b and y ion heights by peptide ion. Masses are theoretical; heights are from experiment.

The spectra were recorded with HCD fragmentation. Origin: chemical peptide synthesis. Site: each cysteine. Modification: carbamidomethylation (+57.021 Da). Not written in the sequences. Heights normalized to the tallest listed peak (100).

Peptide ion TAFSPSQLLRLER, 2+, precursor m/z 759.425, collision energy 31
173.092 | 19 = b2
175.119 | 100 = y1
304.162 | 7 = y2
320.160 | 16 = b3
407.193 | 15 = b4
556.333 | 27 = y9^2
599.849 | 22 = y10^2
673.383 | 26 = y11^2
799.515 | 7 = y6
1111.658 | 8 = y9
1198.690 | 6 = y10
1343.732 | 50 = b12

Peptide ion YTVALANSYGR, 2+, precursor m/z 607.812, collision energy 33
175.119 | 18 = y1
232.140 | 3 = y2
265.118 | 27 = b2
364.187 | 9 = b3
395.204 | 5 = y3
435.224 | 7 = b4
482.236 | 11 = y4
596.279 | 31 = y5
667.316 | 83 = y6
780.400 | 67 = y7
851.437 | 100 = y8
950.505 | 52 = y9
1051.553 | 12 = y10

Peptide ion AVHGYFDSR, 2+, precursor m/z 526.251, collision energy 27
171.113 | 2 = b2
175.119 | 1 = y1
262.151 | 46 = y2
308.172 | 18 = b3
365.193 | 4 = b4
377.178 | 1 = y3
441.199 | 100 = y7^2
490.733 | 6 = y8^2
524.246 | 3 = y4
528.257 | 3 = b5
675.325 | 1 = b6
687.310 | 7 = y5
744.331 | 39 = y6
790.352 | 15 = b7
881.390 | 11 = y7

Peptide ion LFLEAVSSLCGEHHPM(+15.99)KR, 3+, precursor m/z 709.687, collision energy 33
175.119 | 68 = y1
261.160 | 100 = b2
374.244 | 10 = b3
547.302 | 48 = y4
584.261 | 10 = y9^2
684.361 | 27 = y5
727.835 | 63 = y12^2
777.369 | 27 = y13^2
812.888 | 20 = y14^2
877.409 | 27 = y15^2
933.951 | 37 = y16^2
1007.484 | 20 = y8
1007.485 | 20 = y17^2

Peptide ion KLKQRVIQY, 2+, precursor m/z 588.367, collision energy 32
182.081 | 39 = y1
242.186 | 13 = b2
310.140 | 15 = y2
370.281 | 4 = b3
423.224 | 3 = y3
433.800 | 17 = b7^2
467.777 | 21 = y7^2
497.830 | 78 = b8^2
524.319 | 10 = y8^2
654.441 | 6 = b5
678.393 | 14 = y5
806.452 | 47 = y6
866.593 | 40 = b7
934.547 | 100 = y7
994.652 | 5 = b8
1047.631 | 62 = y8

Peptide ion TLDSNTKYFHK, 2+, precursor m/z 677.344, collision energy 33
147.113 | 69 = y1
215.139 | 64 = b2
284.172 | 42 = y2
330.166 | 33 = b3
512.764 | 26 = y8^2
570.278 | 33 = y9^2
594.303 | 42 = y4
823.446 | 24 = y6
1024.521 | 37 = y8
1070.515 | 18 = b9
1139.548 | 100 = y9
1207.574 | 18 = b10

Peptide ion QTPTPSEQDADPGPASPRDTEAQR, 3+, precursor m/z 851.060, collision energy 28
175.119 | 1 = y1
230.114 | 13 = b2
327.166 | 1 = b3
374.215 | 1 = y3
428.214 | 2 = b4
530.263 | 2 = y9^2
604.305 | 3 = y5
614.307 | 1 = y11^2
642.818 | 1 = y12^2
691.345 | 100 = y13^2
748.858 | 4 = y14^2
784.377 | 9 = y15^2
841.890 | 10 = y16^2
905.919 | 8 = y17^2
970.441 | 4 = y18^2
1013.957 | 5 = y19^2
1062.483 | 31 = y20^2
1113.007 | 3 = y21^2
1161.533 | 25 = y22^2
1381.682 | 6 = y13

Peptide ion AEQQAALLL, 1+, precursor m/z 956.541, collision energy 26
201.087 | 4 = b2
329.146 | 8 = b3
457.204 | 12 = b4
528.241 | 33 = b5
599.278 | 56 = b6
628.403 | 2 = y6
712.362 | 100 = b7
756.461 | 2 = y7
825.446 | 69 = b8